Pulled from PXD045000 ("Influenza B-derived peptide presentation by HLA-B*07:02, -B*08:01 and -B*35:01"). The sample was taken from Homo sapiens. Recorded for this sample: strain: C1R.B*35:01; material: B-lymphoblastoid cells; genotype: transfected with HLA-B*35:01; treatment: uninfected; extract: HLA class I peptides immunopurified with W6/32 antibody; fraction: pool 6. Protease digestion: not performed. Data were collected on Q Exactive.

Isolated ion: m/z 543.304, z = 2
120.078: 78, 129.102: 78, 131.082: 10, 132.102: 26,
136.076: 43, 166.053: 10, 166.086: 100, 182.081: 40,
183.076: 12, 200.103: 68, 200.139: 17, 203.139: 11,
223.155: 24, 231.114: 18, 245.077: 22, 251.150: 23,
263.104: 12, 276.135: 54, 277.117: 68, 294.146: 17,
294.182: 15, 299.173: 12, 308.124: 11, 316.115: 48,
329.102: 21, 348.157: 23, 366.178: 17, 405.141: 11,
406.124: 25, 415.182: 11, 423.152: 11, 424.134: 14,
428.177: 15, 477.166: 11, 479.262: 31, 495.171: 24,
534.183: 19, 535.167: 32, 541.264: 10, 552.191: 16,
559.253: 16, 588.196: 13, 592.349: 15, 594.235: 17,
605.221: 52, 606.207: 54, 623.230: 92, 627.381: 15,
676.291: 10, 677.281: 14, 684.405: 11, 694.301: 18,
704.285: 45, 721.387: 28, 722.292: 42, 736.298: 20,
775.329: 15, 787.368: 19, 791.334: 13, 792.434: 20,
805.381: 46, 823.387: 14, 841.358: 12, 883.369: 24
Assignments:
y1 +F 166.086
y2 +K 294.182
b2 +HL 251.150
b3 +D 366.178
b4 +L 479.262
b5 +I 592.349
b6 +E 721.387
b7 +A 792.434
a2 223.155
Proposed sequence: HLDLIEAKF
Confidence: very strong, 99%
Mods: none
Formula: C51H80N12O14
Theoretical neutral mass: 1084.5917 Da
Bonds covered: 7 of 8
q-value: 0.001
Organism: Homo sapiens
Stretches of unproven order: H1-L2